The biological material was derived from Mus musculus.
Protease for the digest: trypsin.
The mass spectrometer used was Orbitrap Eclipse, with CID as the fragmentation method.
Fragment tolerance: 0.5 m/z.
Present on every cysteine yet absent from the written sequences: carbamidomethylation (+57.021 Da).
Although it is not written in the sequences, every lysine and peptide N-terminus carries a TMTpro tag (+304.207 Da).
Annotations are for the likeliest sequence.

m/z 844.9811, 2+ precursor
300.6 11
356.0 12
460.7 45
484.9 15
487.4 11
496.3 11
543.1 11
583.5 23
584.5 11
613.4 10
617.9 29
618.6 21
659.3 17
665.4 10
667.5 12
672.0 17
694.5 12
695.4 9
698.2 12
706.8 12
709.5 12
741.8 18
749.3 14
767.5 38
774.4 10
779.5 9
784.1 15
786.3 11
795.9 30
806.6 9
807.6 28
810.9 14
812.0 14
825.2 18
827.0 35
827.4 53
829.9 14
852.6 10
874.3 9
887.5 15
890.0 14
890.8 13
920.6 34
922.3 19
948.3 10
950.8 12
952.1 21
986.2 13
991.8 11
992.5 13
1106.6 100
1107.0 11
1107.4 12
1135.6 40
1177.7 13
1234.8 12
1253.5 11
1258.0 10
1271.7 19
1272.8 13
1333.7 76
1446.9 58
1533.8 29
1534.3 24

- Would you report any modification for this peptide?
  No, there is none to report.

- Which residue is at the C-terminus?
  Histidine, symbol H.

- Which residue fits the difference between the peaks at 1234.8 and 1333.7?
  The gap equals 98.9 and corresponds to valine (V), which has a residue mass of 99.1.

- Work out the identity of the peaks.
  b(7) 1106.6
b(10) 1333.7
b(11) 1446.9
b(5) 920.6
b(12) 1533.8
b(4) 807.6
y(6) 583.5
y(12) 1271.7
y(12)+i 1272.8
b(8) 1177.7
b(9) 1234.8
y(7) 698.2
y(3) 356.0
b(3) 694.5
y(6)+i 584.5
b(6) 991.8
a(4) 779.5

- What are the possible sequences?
  IFELLADAGVISH (confidence 0.99)

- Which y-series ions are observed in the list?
  y3, y6, y7 and y12.

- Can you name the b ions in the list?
  b3, b4, b5, b6, b7, b8, b9, b10, b11 and b12.

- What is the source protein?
  FRY like transcription coactivator (Fryl, F8VQ05), residues 987 to 999.

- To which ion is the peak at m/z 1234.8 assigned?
  m/z 1234.8, ion b(9), the first 9 residues (IFELLADAG), charge 1+.